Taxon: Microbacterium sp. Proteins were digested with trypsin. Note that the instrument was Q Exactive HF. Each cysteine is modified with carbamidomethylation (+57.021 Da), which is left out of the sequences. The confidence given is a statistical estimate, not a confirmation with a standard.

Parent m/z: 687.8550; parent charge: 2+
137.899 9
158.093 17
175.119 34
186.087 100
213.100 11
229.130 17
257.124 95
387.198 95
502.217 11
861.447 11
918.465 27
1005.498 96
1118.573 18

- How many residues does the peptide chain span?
  Number of residues: 13.

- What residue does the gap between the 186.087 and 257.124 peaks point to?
  The gap amounts to 71.037; the matching residue is alanine (A) at residue mass 71.037.

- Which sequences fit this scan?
  NAAISGFIVDPDR
P(correct): 99%

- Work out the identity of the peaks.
  186.087 = b2 | 1005.498 = y9 | 257.124 = b3 | 387.198 = y3 | 175.119 = y1 | 918.465 = y8 | 1118.573 = y10 | 229.130 = a3 | 158.093 = a2 | 861.447 = y7

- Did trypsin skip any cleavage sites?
  The peptide contains none.